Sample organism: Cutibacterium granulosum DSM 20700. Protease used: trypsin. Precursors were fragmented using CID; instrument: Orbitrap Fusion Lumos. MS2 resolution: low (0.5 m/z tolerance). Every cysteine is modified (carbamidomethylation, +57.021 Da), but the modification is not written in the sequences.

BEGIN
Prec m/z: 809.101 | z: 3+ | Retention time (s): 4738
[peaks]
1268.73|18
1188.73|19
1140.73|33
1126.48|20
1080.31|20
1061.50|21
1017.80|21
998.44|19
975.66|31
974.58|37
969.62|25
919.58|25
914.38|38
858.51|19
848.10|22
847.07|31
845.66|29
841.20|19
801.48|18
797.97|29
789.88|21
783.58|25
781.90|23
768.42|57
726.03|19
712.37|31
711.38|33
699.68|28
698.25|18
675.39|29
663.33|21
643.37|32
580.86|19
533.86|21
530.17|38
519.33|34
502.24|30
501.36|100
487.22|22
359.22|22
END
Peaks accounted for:
501.36: y4
711.38: y6
768.42: y7
643.37: y12++
699.68: y13++
998.44: y19++
530.17: b5
801.48: b8
914.38: b9
1140.73: b11
1126.48: b22++
502.24: y4 isotope
ID: GLEMVDGVILLVDSSEGPLPQTR (0.90)
Formula: C105H177N27O36S
Calculated mass: 2424.2570 Da
Share of listed intensity explained: 40%
Bonds covered: 10 of 22
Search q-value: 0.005
Source protein: Large ribosomal subunit assembly factor BipA (bipA, U1FAX6)
Residues: 95-117
Organism: Cutibacterium granulosum
Measured neutral mass: 2424.281 Da